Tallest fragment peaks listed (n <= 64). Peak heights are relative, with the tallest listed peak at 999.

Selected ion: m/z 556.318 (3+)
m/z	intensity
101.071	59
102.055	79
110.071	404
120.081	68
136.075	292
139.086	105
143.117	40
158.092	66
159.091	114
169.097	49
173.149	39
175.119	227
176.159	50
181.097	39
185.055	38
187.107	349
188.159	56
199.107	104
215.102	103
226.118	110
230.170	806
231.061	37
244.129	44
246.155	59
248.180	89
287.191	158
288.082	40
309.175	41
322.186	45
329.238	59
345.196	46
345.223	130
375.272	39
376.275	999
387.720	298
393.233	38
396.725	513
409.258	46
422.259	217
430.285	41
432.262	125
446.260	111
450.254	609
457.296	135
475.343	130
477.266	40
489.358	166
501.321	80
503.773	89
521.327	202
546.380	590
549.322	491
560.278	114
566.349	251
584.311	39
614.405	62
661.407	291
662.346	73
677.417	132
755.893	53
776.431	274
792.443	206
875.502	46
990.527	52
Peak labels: 136.08 [immonium Y], 230.17 [tag ion], 288.08 [internal DDG], 376.28 [y1], 387.72 [b5-H2O(2+)], 396.73 [b5(2+)], 446.26 [b6(2+)], 489.36 [y2], 503.77 [b7(2+)], 546.38 [y3], 661.41 [y4], 677.42 [b4], 776.43 [y5], 792.44 [b5], 875.50 [y6], 990.53 [y7]
Plausible peptides:
  GYVK(tmt)DVDDGLK(tmt), 99%
Share of listed intensity explained: 47%
Backbone bonds with an ion: 7 of 10
Source protein: Acetyl-CoA carboxylase 1 (Acaca, Q5SWU9)
Protein's organism: Mus musculus
Observed mass: 1665.932 Da
Order taken from the database: G1-K4

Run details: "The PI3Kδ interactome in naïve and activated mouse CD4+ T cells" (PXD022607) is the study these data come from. This one is from Mus musculus. The sample: material: CD4+ T cell blasts; extract: streptavidin affinity purification; mixed: p110δ-AviTag vs control pull-down, unstimulated vs TCR-stimulated. The peptides result from digestion with trypsin. Instrument used: Q Exactive Plus. Fragmentation used: HCD.